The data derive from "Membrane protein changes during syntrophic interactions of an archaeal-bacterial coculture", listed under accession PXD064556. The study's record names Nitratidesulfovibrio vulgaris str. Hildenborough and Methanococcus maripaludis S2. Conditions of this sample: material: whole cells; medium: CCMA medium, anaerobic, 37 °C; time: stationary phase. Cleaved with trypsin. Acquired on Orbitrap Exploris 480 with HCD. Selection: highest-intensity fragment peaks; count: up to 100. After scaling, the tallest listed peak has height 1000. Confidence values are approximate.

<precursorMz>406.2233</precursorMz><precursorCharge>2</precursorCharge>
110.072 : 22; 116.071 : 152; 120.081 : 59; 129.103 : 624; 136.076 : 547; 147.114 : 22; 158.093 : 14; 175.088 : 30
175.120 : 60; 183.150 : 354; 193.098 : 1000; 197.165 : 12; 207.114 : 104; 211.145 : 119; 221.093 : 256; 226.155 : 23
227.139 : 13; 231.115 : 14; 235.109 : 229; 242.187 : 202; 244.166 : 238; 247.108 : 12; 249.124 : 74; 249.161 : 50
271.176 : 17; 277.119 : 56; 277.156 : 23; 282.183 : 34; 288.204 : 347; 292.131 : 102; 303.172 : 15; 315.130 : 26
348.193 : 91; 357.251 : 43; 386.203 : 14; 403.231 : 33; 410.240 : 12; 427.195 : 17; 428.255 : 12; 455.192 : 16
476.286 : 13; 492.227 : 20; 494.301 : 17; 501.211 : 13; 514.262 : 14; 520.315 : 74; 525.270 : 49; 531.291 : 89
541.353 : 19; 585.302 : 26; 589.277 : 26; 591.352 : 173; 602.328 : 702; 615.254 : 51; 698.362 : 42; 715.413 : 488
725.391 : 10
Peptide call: GYAYIKP - high
Modifications: none | Elemental formula: C40H58N8O10 | Calculated mass: 810.4276 Da | Matched intensity: 40% | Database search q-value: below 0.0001 | Protein's organism: Nitratidesulfovibrio vulgaris | Residues whose order the peaks leave open: G1-Y2
Explained peaks: {"y1 +P": 116.071, "y2 +K": 244.166, "y3 +I": 357.251, "y4 +Y": 520.315, "y5 +A": 591.352, "b2 +GY": 221.093, "b3 +A": 292.131, "b4 +Y": 455.192, "y2-H2O": 226.155, "y2-NH3": 227.139, "a2": 193.098, "int(AYI)": 348.193, "int(AYIK)": 476.286, "imm Y": 136.076}